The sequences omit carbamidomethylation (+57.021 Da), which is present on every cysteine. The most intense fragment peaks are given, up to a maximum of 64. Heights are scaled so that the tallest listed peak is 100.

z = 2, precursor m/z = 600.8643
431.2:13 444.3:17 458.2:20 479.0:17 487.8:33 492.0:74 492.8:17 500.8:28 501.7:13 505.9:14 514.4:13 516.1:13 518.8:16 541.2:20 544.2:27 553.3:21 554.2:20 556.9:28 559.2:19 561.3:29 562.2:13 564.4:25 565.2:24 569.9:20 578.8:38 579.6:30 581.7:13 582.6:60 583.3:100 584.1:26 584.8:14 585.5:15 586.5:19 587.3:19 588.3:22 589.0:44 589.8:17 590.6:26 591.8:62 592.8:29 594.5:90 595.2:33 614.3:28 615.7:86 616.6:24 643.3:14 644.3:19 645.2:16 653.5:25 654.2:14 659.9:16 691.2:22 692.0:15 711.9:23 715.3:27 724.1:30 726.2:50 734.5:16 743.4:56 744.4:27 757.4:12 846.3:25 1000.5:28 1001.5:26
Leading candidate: ISSGIEGLALLK
Certainty: secure
Lower-ranked matches: none
Monoisotopic mass: 1199.7125 Da
Precursor error: +1.3 ppm
Residues the ladder does not order: I1-S2, S3-I5, A9-K12
What each peak is:
p-H2O^2: 591.8
y7: 743.4
y10: 1000.5
y6: 614.3
y7 isotope: 744.4
b5: 458.2
b6: 587.3
b7: 644.3
y4: 444.3
b8: 757.4

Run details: Digestion was done with trypsin. Note that fragmentation was by CID. Fragments were measured at unit resolution, so match them within 0.5 m/z.